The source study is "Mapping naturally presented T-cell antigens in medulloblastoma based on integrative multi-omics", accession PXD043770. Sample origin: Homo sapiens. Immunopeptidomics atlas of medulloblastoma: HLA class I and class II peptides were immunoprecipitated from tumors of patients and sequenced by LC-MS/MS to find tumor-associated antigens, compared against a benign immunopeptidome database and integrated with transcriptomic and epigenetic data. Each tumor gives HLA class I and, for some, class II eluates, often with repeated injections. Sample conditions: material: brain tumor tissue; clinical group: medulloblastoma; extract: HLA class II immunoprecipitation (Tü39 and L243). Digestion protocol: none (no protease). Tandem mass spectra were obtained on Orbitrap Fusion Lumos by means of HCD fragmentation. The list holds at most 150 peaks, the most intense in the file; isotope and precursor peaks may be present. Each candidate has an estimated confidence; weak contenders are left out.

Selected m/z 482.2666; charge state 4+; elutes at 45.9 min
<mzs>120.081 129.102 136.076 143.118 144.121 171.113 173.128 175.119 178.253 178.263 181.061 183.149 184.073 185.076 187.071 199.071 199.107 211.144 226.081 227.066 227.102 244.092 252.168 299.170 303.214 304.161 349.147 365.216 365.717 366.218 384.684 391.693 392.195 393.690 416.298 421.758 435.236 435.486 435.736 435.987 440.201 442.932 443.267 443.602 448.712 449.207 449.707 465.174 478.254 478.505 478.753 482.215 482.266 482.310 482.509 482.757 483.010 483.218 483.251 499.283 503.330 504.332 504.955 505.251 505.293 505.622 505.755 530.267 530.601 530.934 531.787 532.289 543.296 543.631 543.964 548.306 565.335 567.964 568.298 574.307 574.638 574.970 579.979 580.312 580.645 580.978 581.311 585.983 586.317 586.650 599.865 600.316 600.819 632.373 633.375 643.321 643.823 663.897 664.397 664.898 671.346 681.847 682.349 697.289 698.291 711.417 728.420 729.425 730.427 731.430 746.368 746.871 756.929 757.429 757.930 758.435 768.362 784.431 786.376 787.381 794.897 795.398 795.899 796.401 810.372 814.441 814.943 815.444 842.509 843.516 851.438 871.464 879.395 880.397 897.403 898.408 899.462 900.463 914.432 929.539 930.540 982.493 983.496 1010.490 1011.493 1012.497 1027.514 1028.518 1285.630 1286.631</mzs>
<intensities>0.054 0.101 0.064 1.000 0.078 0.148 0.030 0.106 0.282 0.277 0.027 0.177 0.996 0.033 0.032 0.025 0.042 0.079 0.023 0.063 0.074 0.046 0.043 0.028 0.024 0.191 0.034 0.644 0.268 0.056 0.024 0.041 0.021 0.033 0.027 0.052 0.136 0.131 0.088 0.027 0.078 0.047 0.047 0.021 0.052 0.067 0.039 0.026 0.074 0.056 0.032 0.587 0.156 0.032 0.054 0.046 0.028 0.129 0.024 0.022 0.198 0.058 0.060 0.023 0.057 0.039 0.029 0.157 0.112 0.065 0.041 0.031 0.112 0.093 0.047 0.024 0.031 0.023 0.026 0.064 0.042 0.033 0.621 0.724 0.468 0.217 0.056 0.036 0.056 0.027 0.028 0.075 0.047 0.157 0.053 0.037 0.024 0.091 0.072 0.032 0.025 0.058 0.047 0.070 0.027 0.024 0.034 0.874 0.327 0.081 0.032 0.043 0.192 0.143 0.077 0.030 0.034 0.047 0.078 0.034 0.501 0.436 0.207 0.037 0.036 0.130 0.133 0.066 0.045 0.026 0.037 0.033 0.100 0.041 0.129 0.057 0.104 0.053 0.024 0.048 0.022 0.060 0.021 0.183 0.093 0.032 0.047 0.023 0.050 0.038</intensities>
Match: GIQDGEQRISLPESLKR
P(correct): 99%
Matched intensity: 38%
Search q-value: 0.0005
From protein: Complement C3 (C3, P01024)
Measured neutral mass: 1925.037 Da
Residues whose order the peaks leave open: G1-I2, R8-I9
Peak annotations: a2 143.12 | a2 M+1 144.12 | b2 171.11 | y1 175.12 | y4++ 252.17 | b3 299.17 | y2 303.21 | y6++ 365.22 | y6++ M+1 365.72 | y6++ M+2 366.22 | y3 416.30 | y7++ 421.76 | y11+++ 442.93 | y11+++ M+1 443.27 | y11+++ M+2 443.60 | p++++ 482.27 | y4 503.33 | y4 M+1 504.33 | y13+++ 504.96 | y13+++ M+1 505.29 | y14+++ 543.30 | y14+++ M+1 543.63 | y14+++ M+2 543.96 | y15+++ 585.98 | y15+++ M+1 586.32 | y15+++ M+2 586.65 | y10++ 599.87 | y5 632.37 | y5 M+1 633.38 | y11++ 663.90 | y11++ M+1 664.40 | y11++ M+2 664.90 | y6-H2O 711.42 | y12++ 728.42 | y6 729.43 | y6 M+1 730.43 | y6 M+2 731.43 | b14-H2O++ 746.87 | y13++ 756.93 | y13++ M+1 757.43 | y13++ M+2 757.93 | y13++ M+3 758.44 | y14++ 814.44 | y14++ M+1 814.94 | y14++ M+2 815.44 | y7 842.51 | y7 M+1 843.52 | y8 929.54 | y8 M+1 930.54